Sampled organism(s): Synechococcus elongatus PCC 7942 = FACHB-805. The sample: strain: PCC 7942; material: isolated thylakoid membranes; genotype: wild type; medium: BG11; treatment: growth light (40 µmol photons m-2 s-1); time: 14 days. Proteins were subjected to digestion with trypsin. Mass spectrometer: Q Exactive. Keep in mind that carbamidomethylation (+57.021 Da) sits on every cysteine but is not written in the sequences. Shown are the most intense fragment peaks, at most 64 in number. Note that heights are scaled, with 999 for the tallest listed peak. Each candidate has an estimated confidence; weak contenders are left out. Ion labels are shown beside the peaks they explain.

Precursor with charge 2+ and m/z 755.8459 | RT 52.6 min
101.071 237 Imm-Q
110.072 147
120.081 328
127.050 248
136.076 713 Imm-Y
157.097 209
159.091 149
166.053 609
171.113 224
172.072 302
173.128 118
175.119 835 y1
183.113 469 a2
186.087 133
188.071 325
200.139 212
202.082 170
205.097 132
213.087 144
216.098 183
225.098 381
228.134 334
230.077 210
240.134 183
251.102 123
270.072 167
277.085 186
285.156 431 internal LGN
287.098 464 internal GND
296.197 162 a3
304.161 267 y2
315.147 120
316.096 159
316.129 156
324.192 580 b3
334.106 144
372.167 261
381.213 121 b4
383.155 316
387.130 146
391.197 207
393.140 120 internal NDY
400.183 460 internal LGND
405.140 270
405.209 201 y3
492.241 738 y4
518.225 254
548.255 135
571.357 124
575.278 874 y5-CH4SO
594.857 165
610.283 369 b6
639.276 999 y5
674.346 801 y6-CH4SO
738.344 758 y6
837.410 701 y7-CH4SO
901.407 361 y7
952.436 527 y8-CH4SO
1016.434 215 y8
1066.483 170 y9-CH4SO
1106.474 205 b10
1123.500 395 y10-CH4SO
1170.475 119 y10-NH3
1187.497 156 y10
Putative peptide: (pyro)-QVLGNDYVM(ox)STER (0.99)
Formula: C63H99N17O24S | Mass error: +0.2 ppm | Matched intensity: 62% | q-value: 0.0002 | Protein match: Phycobilisome rod linker polypeptide (Synpcc7942_1049, Q31PE0) | Observed mass: 1509.677 Da